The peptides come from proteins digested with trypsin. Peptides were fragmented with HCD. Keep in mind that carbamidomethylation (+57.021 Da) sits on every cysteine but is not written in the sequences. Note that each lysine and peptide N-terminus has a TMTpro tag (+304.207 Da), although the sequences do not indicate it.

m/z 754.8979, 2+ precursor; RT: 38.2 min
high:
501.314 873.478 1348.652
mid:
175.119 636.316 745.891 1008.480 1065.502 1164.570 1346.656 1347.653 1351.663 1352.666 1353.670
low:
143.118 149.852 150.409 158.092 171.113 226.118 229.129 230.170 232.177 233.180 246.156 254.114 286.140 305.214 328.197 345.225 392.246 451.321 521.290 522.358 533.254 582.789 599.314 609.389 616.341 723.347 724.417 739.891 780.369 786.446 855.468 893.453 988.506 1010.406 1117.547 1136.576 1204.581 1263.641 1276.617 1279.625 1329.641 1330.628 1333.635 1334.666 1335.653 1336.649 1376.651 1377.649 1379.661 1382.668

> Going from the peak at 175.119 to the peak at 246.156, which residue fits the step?
Difference 71.037, in line with alanine (A) (residue mass 71.037).

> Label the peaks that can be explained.
175.119  y1 +R
246.156  y2 +A
345.225  y3 +V
501.314  y5 +GV
616.341  y6 +D
786.446  y8 +GL
873.478  y9 +S
988.506  y10 +D
1117.547  y11 +E
392.246  b1 +S
521.290  b2 +E
636.316  b3 +D
723.347  b4 +S
780.369  b5 +G
893.453  b6 +L
1008.480  b7 +D
1065.502  b8 +G
1164.570  b9 +V
1263.641  b10 +V
1334.666  b11 +A
158.092  y1-NH3
229.129  y2-NH3
328.197  y3-NH3
599.314  y6-NH3
855.468  y9-H2O
1136.576  a9
745.891  precursor-H2O++
143.118  internal-GL-CO
171.113  internal-GL
286.140  internal-GLD
305.214  tag ion

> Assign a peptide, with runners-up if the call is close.
SEDSGLDGVVAR
Confidence in the match: 99%
Not ruled out: n/a